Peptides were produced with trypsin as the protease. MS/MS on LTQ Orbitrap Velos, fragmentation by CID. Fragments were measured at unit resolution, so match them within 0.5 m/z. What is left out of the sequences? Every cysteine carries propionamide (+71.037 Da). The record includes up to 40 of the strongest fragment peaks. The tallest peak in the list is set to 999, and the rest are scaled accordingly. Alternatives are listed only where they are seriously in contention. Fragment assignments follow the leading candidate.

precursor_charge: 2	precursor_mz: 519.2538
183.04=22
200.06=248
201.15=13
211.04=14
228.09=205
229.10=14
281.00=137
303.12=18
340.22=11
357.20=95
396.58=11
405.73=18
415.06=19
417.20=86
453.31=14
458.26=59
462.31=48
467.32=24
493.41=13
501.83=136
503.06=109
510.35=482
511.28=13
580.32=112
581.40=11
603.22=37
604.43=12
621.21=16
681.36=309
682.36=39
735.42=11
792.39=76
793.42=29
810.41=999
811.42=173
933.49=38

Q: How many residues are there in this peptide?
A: It contains 8 residues.

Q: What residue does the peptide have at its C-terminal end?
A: Arginine (R)

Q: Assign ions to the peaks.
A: 810.41 = y6, 510.35 = precursor-H2O++, 681.36 = y5, 200.06 = a2, 228.09 = b2, 811.42 = y6 isotope, 580.32 = y4, 357.20 = b3, 417.20 = y3, 792.39 = y6-H2O, 458.26 = b4, 462.31 = y7++, 682.36 = y5 isotope, 603.22 = b5-H2O, 340.22 = b3-NH3, 581.40 = y4 isotope

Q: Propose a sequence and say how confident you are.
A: NIETYNQR - 99%

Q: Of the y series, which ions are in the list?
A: y3, y4, y5, y6 and y7.

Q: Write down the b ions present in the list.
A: b2, b3 and b4.

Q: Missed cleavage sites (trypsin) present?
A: No missed cleavages.